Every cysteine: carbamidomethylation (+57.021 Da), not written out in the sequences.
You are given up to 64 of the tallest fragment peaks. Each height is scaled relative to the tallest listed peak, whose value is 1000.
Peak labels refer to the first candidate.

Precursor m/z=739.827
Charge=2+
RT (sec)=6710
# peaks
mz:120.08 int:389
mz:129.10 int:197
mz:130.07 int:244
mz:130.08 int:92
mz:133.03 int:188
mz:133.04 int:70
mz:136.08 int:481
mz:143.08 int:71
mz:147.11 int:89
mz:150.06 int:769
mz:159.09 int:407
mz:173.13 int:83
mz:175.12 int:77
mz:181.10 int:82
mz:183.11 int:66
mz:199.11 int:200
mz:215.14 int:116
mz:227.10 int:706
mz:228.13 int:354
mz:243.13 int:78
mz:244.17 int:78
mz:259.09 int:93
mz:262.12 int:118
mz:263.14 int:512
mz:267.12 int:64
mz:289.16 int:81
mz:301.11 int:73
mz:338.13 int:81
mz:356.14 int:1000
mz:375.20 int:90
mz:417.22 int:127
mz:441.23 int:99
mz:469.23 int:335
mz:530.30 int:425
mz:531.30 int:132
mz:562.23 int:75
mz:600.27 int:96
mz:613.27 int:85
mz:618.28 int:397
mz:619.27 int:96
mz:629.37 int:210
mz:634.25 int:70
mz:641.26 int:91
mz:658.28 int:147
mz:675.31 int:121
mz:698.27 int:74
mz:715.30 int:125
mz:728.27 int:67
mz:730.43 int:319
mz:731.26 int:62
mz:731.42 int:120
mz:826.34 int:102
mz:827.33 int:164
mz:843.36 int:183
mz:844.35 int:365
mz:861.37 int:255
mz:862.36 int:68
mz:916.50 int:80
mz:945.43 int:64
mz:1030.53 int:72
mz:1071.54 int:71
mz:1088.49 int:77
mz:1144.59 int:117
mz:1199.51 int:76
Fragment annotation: y1 +M 150.06; y2 +L 263.14; y5 +PEE 618.28; b2 +LN 228.13; b3 +F 375.20; b6 +NGE 675.31; b8 +GE 861.37; y5-H2O 600.27; b6-NH3 658.28; b7-NH3 715.30; b8-H2O 843.36; b8-NH3 844.35; NGE internal 301.11; EPE internal 356.14; PEEL internal 469.23; imm F 120.08
Possible identities:
1. LNFNGEGEPEELM - firm
Molecular formula: C63H95N15O24S
Intensity explained: 44%
Cleavages seen: 6 of 12
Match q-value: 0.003
Protein match: Carbonic anhydrase 2 (CA2, P00918)
Residues: 228-240
Precursor neutral mass: 1477.639 Da
Peptide ends: one end was not made by the enzyme
Stretches of unproven order: L1-N2, N4-E6, G7-E8, P9-E11

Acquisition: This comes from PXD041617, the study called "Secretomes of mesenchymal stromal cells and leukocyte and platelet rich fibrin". Sample species: Homo sapiens. Sample conditions: material: L-PRF conditioned medium; extract: conditioned medium, 3 kDa ultrafiltration. For digestion, trypsin was used. The instrument in this experiment was LTQ Orbitrap Elite; ions were fragmented by HCD.